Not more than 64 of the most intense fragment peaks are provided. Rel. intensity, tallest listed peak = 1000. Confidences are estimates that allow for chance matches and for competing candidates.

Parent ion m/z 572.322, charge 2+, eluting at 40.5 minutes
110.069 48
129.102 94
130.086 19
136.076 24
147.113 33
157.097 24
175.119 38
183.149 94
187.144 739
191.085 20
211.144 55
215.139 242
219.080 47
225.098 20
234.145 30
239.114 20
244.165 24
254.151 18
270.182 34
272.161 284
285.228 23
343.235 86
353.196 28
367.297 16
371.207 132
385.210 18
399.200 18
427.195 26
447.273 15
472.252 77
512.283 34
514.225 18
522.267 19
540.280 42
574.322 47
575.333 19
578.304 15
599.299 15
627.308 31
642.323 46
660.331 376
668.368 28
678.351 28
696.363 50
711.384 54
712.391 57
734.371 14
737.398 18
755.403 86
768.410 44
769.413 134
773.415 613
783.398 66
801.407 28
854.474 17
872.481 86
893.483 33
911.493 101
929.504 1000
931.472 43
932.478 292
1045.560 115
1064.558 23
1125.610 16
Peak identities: [(129.102, "y1-H2O"), (130.086, "y1-NH3"), (147.113, "y1"), (157.097, "internal GV"), (187.144, "a2"), (215.139, "b2"), (225.098, "internal HS"), (234.145, "y2"), (239.114, "internal TH"), (244.165, "a3"), (254.151, "b3-H2O"), (270.182, "internal LGV"), (272.161, "b3"), (353.196, "y3-H2O"), (371.207, "y3"), (427.195, "internal STTH"), (472.252, "y4"), (642.323, "y6-H2O"), (660.331, "y6"), (755.403, "y7-H2O"), (773.415, "y7"), (854.474, "y8-H2O"), (872.481, "y8"), (911.493, "y9-H2O"), (929.504, "y9")]
Candidates, best first:
- TLGVLSTTHSK, very high
Modifications: none; Formula: C49H86N14O17; Calculated monoisotopic mass: 1142.6295 Da; Share of listed intensity explained: 70%; Bonds covered: 8 of 10; Precursor neutral mass: 1142.629 Da; Order taken from the database: T1-L2, S6-T7

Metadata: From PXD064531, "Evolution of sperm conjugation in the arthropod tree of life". The sample: organism: Cuerna striata; material: spermatostyles (pooled from several males); extract: SDS-PAGE gel slice, in-gel tryptic digest; fraction: gel slice 2. Proteolysis: trypsin. Analysis was carried out on Orbitrap Fusion Lumos.